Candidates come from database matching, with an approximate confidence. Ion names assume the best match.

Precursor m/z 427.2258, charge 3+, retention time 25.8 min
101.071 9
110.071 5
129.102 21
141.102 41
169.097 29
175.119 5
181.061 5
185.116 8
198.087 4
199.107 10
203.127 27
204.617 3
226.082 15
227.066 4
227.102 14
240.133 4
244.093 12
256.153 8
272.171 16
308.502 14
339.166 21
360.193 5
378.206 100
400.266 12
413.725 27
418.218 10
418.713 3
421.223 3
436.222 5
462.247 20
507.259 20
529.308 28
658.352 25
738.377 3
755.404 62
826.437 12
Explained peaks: 175.119 is y1+ +R, 272.171 is y2+ +P, 400.266 is y3+ +K, 529.308 is y4+ +E, 658.352 is y5+ +E, 755.404 is y6+ +P, 378.206 is y6++, 826.437 is y7+ +A, 413.725 is y7++, 462.247 is y8++ +P, 308.502 is y8+++, 244.093 is b2+ +QD, 256.153 is y4-H2O++, 738.377 is y6-NH3+, 226.082 is b2-H2O+, 227.066 is b2-NH3+, 339.166 is b3-H2O+, 436.222 is b4-H2O+, 507.259 is b5-H2O+, 101.071 is a1+, 421.223 is p-H2O+++, 141.102 is internal PA-CO, 169.097 is internal PA, 199.107 is internal PE-CO, 227.102 is internal PE
Proposed peptides:
#1 QDLPAPEEKPR, 0.99
Modified residues: none; Chemical formula: C55H90N16O19; Calculated monoisotopic mass: 1278.6568 Da; Matched intensity: 84%; Bond coverage: 9 of 10; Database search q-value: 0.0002

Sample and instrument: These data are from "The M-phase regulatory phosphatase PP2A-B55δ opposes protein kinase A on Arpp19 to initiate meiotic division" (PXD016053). Biological source: Xenopus laevis. enzyme=trypsin. Instrument = Q Exactive Plus.